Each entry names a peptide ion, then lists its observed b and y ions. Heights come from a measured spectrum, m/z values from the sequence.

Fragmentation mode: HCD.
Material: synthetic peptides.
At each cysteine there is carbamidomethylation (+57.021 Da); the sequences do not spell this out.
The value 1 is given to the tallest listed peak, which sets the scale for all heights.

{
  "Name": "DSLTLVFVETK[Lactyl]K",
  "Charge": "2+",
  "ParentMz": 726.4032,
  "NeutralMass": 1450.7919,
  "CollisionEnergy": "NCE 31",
  "mz": [147.1128, 203.0663, 316.1503, 347.2289, 417.1980, 448.2766, 568.8317, 577.3192, 629.3505, 676.3876, 823.4560, 922.5244, 1035.6085, 1136.6561],
  "intensity": [0.42, 0.25, 0.19, 0.43, 0.31, 0.51, 0.10, 0.55, 0.03, 0.23, 0.78, 1.00, 0.17, 0.43],
  "ion": ["y1", "b2", "b3", "y2", "b4", "y3", "y9^2", "y4", "b6", "y5", "y6", "y7", "y8", "y9"]
}

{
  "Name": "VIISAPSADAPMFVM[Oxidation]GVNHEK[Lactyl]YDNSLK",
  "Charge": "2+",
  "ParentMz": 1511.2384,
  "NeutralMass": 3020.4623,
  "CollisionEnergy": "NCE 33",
  "mz": [213.1598, 326.2438, 347.2289, 413.2758, 461.2718, 576.2988, 739.3621, 939.4782, 1048.9927, 1068.5208, 1084.5112, 1205.5797, 1269.5856, 1319.6227, 1475.7125, 1622.7479, 1721.8163],
  "intensity": [1.00, 0.21, 0.08, 0.13, 0.39, 0.16, 0.20, 0.39, 0.19, 0.20, 0.12, 0.24, 0.32, 0.29, 0.29, 0.13, 0.10],
  "ion": ["b2", "b3", "y3", "b4", "y4", "y5", "y6", "y7", "y17^2", "y8", "y18^2", "y9", "y22^2", "y10", "y12", "y13", "y14"]
}

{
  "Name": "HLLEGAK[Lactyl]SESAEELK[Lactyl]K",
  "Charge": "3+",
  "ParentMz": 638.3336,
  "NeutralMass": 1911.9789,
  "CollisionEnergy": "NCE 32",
  "mz": [147.1128, 247.1421, 251.1503, 295.1814, 347.2289, 364.2343, 411.2294, 454.7455, 460.3130, 493.2769, 519.2667, 550.2984, 562.7828, 589.3555, 598.3013, 621.3355, 646.8326, 718.3981, 789.4352, 821.4516, 876.4673, 908.4836, 1005.5099, 1037.5262, 1092.5419, 1124.5582, 1195.5953],
  "intensity": [0.87, 0.01, 0.27, 0.02, 0.61, 0.05, 0.18, 0.04, 0.21, 0.11, 0.06, 0.08, 0.03, 0.17, 0.13, 0.32, 0.03, 0.24, 1.00, 0.40, 0.27, 0.03, 0.03, 0.01, 0.17, 0.04, 0.01],
  "ion": ["y1", "b4^2", "b2", "y4^2", "y2", "b3", "b7^2", "b8^2", "y3", "b4", "b9^2", "b5", "b10^2", "y4", "b11^2", "b6", "y10^2", "y5", "y6", "b7", "y7", "b8", "y8", "b9", "y9", "b10", "b11"]
}

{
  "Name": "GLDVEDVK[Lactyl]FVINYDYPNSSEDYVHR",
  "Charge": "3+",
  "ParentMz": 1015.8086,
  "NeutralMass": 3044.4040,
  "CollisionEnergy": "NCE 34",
  "mz": [171.1128, 175.1190, 286.1397, 312.1779, 385.2082, 411.2463, 496.7253, 514.2507, 553.7467, 574.3096, 602.2731, 629.2777, 644.3452, 683.8047, 689.3365, 701.3666, 728.3461, 818.3792, 905.4112, 928.4622, 992.4432, 1075.5306, 1106.4861, 1174.5990, 1203.5389, 1366.6022, 1367.6240, 1481.6292, 1644.6925, 1758.7355, 1871.8195],
  "intensity": [0.26, 0.24, 0.60, 0.15, 0.07, 0.06, 0.02, 0.05, 0.02, 0.31, 0.15, 0.04, 0.02, 0.04, 0.12, 0.01, 0.04, 0.08, 0.12, 0.04, 0.19, 0.04, 0.18, 0.03, 1.00, 0.36, 0.23, 0.15, 0.08, 0.13, 0.06],
  "ion": ["b2", "y1", "b3", "y2", "b4", "y3", "y8^2", "b5", "y9^2", "y4", "y10^2", "b6", "b11^2", "y11^2", "y5", "b12^2", "b7", "y6", "y7", "b8", "y8", "b9", "y9", "b10", "y10", "y11", "b23^2", "y12", "y13", "y14", "y15"]
}

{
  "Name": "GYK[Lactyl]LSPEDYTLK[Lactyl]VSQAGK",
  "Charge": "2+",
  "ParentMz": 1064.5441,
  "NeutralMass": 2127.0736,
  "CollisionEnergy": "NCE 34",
  "mz": [147.1128, 204.1343, 221.0921, 275.1714, 403.2299, 421.2082, 490.2620, 534.2922, 589.3304, 789.4465, 902.5306, 1507.7639],
  "intensity": [0.10, 0.12, 0.14, 0.17, 0.08, 1.00, 0.41, 0.06, 0.18, 0.18, 0.07, 0.08],
  "ion": ["y1", "y2", "b2", "y3", "y4", "b3", "y5", "b4", "y6", "y7", "y8", "y13"]
}

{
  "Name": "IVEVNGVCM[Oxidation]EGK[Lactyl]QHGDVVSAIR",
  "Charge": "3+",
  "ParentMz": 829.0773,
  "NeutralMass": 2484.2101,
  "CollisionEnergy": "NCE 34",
  "mz": [175.1190, 213.1598, 288.2030, 342.2024, 359.2401, 441.2708, 446.2722, 477.2618, 545.3406, 555.3137, 612.3351, 641.3491, 644.4090, 669.8599, 734.3812, 759.4359, 807.8989, 816.4574, 953.5163, 965.9591, 1020.4799, 1081.5748, 1281.6909, 1338.7124, 1467.7550, 1614.7904],
  "intensity": [0.32, 1.00, 0.09, 0.65, 0.12, 0.07, 0.31, 0.05, 0.22, 0.04, 0.03, 0.04, 0.40, 0.21, 0.12, 0.11, 0.15, 0.68, 0.66, 0.06, 0.16, 0.36, 0.08, 0.26, 0.15, 0.03],
  "ion": ["y1", "b2", "y2", "b3", "y3", "b4", "y4", "y9^2", "y5", "b5", "b6", "y11^2", "y6", "y12^2", "y13^2", "y7", "y14^2", "y8", "y9", "y17^2", "b18^2", "y10", "y11", "y12", "y13", "y14"]
}

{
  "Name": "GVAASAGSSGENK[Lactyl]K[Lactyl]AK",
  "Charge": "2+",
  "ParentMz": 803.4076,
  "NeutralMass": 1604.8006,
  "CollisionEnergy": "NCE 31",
  "mz": [147.1128, 157.0972, 218.1499, 228.1343, 299.1714, 386.2034, 418.2660, 457.2405, 503.2642, 514.2620, 546.7802, 575.2910, 594.7782, 601.2940, 610.8095, 618.3821, 688.3260, 689.8441, 725.3626, 732.4250, 745.3475, 861.4677, 874.3901, 918.4891, 1005.5211, 1092.5531, 1149.5746, 1188.5491, 1220.6117, 1307.6438, 1378.6809, 1388.6652, 1449.7180],
  "intensity": [0.20, 0.62, 0.20, 1.00, 0.28, 0.24, 0.28, 0.13, 0.06, 0.08, 0.03, 0.03, 0.01, 0.04, 0.05, 0.12, 0.10, 0.04, 0.02, 0.19, 0.17, 0.08, 0.02, 0.44, 0.41, 0.29, 0.95, 0.02, 0.54, 0.52, 0.10, 0.01, 0.03],
  "ion": ["y1", "b2", "y2", "b3", "b4", "b5", "y3", "b6", "y8^2", "b7", "y9^2", "y10^2", "b13^2", "b8", "y11^2", "y4", "b9", "y13^2", "y14^2", "y5", "b10", "y6", "b11", "y7", "y8", "y9", "y10", "b13", "y11", "y12", "y13", "b14", "y14"]
}

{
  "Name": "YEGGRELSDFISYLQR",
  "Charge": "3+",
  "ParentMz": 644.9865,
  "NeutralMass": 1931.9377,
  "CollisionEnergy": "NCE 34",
  "mz": [175.1190, 293.1132, 303.1775, 350.1347, 416.2616, 504.2251, 563.2573, 579.3250, 666.3569, 692.2998, 779.4410, 792.4125, 805.3839, 820.9232, 885.4445, 892.4159, 926.5094, 1007.4429, 1041.5364, 1128.5684, 1154.5112, 1241.6525, 1267.5953],
  "intensity": [0.18, 0.08, 0.06, 0.02, 0.17, 0.04, 0.01, 0.22, 1.00, 0.02, 0.21, 0.01, 0.04, 0.46, 0.16, 0.02, 0.10, 0.62, 0.03, 0.04, 0.33, 0.02, 0.02],
  "ion": ["y1", "b2", "y2", "b3", "y3", "b9^2", "b5", "y4", "y5", "b6", "y6", "y13^2", "b7", "y14^2", "y15^2", "b8", "y7", "b9", "y8", "y9", "b10", "y10", "b11"]
}

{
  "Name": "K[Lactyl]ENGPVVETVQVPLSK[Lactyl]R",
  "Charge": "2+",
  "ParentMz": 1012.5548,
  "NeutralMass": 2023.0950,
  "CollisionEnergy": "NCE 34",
  "mz": [175.1190, 330.1660, 375.2350, 444.2089, 462.2671, 501.2303, 672.4039, 771.4723, 796.4199, 899.5309, 998.5993, 1099.6470, 1228.6896, 1327.7579, 1523.8792],
  "intensity": [0.29, 0.21, 0.04, 0.17, 0.07, 0.13, 1.00, 0.17, 0.13, 0.26, 0.16, 0.32, 0.33, 0.22, 0.13],
  "ion": ["y1", "b2", "y2", "b3", "y3", "b4", "y5", "y6", "b7", "y7", "y8", "y9", "y10", "y11", "y13"]
}